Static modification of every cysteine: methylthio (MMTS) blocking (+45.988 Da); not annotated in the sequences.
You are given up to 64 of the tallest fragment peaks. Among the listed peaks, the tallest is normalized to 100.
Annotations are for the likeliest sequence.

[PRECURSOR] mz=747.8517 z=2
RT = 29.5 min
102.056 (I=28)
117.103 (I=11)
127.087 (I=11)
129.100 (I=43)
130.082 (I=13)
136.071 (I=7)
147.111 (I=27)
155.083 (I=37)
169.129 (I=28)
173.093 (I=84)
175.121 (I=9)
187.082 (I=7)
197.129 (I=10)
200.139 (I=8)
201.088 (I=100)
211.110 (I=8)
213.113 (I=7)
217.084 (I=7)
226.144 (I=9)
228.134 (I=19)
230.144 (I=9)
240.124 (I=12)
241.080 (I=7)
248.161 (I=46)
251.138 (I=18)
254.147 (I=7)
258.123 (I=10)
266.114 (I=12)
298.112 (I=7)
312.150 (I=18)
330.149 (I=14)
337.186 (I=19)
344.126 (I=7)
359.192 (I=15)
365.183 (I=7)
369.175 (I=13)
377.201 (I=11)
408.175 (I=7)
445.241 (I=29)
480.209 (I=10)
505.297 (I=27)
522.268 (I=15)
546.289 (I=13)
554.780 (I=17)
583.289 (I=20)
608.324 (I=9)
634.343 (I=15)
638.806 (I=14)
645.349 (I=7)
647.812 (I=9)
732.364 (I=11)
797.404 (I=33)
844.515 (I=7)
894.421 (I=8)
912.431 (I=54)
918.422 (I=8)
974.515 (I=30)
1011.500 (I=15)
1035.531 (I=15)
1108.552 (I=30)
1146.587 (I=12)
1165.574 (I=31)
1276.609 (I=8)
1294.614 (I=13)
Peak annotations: 201.09 [b2], 173.09 [a2], 912.43 [y7], 248.16 [y2], 155.08 [GP internal], 797.40 [y6], 1165.57 [y10], 1108.55 [y9], 102.06 [immonium E], 147.11 [y1], 505.30 [y4], 583.29 [y10++], 554.78 [y9++], 1011.50 [y8], 359.19 [y3-H2O], 634.34 [y5], 638.81 [y11-H2O++], 1294.61 [y11], 369.18 [GPVD internal], 377.20 [y3], 127.09 [GP-CO internal], 197.13 [PV internal], 647.81 [y11++], 894.42 [y7-H2O], 1276.61 [y11-H2O]
Candidate sequences:
1. AEEGPVDYEKETK	0.99
Chemical formula: C64H99N15O26 | Intensity explained: 58% | Backbone bonds with an ion: 11 of 12 | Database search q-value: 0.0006 | Measured neutral mass: 1493.689 Da | Residues whose order the peaks leave open: A1-E2

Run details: Sample from Solanum tuberosum. Sample details: material: tuber tissue. Proteolysis was carried out with trypsin. Instrument of acquisition: Q Exactive.